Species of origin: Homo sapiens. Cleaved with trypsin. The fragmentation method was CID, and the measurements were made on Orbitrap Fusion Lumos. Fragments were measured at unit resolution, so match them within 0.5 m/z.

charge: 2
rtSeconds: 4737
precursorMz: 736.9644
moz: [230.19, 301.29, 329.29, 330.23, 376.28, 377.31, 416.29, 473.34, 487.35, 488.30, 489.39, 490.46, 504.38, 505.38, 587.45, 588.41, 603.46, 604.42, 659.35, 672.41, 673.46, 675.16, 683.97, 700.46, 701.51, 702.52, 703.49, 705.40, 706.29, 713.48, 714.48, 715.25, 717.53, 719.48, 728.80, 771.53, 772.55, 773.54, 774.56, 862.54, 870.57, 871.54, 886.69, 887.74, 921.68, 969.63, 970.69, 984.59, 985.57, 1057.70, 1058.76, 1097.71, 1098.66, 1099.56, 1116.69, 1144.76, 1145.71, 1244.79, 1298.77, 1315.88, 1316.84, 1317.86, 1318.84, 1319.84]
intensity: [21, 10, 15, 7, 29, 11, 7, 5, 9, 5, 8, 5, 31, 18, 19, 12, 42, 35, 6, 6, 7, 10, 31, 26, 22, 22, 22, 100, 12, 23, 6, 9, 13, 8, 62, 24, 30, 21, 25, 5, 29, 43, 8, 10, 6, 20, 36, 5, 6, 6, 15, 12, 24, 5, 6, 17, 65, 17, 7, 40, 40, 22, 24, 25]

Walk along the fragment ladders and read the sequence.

With a charge of 2+, the precursor at m/z 736.9644 amounts to 1471.914 Da as a neutral molecule.

y series, C-terminal residue first, counted from water plus a proton (19.018):
y1 376.28: +357.26 = K(+229.16)
y2 504.38: +128.10 = Q
y3 603.46: +99.08 = V
y4 702.52: +99.06 = V
y5 773.54: +71.02 = A
y6 886.69: +113.15 = L/I
y8 1057.70: +171.01 = a gap that may be G + N (this step gives no order)
y9 1144.76: +87.06 = S
From the end of the y ladder to the whole peptide (MH+): 328.16 = V with the terminal +229.16

Start at 1.007 (a proton) and follow the b series from the N-terminus:
b1 329.29: +328.28 = V with the terminal +229.16
b2 416.29: +87.00 = S
b3 473.34: +57.05 = G
b4 587.45: +114.11 = N
b5 700.46: +113.01 = L/I
b6 771.53: +71.07 = A
b7 870.57: +99.04 = V
b8 969.63: +99.06 = V
b9 1097.71: +128.08 = Q
End of the b ladder to MH+ - H2O: 357.20 = K(+229.16)

The matched peptide reads [+229.1629]-VSGNLAVVQK[+229.1629] and has a calculated mass of 1471.913 Da. The steps do not tell L from I, so the letters chosen there are not shown by the ladders.

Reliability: firm, 99%
Fragment assignments: a1 = 301.29, b1 = 329.29, y1 = 376.28, b2 = 416.29, b3 = 473.34, y2-17 = 487.35, y2 = 504.38, b4 = 587.45, y3 = 603.46, a5 = 672.41, b5 = 700.46, y4 = 702.52, precursor-17^2+ = 728.80, b6 = 771.53, y5 = 773.54, b7 = 870.57, y6 = 886.69, b8 = 969.63, y8 = 1057.70, b9 = 1097.71, y9 = 1144.76